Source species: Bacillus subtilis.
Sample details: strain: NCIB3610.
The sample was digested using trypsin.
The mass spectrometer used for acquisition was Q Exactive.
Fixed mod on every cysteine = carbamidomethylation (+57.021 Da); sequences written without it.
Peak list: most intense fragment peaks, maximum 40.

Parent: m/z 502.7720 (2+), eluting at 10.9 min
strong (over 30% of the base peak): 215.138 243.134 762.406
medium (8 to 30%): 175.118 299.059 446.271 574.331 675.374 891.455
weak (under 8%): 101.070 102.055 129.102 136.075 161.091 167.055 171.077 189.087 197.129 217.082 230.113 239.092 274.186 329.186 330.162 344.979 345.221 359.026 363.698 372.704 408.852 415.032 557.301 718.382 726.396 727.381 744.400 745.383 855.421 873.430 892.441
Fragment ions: 175.118 y1, 274.186 y2, 345.221 y3, 446.271 y4, 574.331 y5, 675.374 y6, 762.406 y7, 891.455 y8, 243.134 b2, 330.162 b3, 557.301 y5-NH3, 329.186 y6-H2O++, 744.400 y7-H2O, 745.383 y7-NH3, 372.704 y7-H2O++, 873.430 y8-H2O, 215.138 a2, 161.091 internal ST-CO, 171.077 internal ST-H2O, 189.087 internal ST, 217.082 internal ES, 230.113 internal TQ, 101.070 immonium Q, 102.055 immonium E
Possible identities:
  LESTQTAVR | very high
Molecular formula: C41H73N13O16 | Monoisotopic mass: 1003.5298 Da | Precursor mass error: -0.4 ppm | Bond coverage: 8 of 8 | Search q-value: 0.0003 | Protein's organism: Bacillus subtilis | Order not fixed by the main ion series: none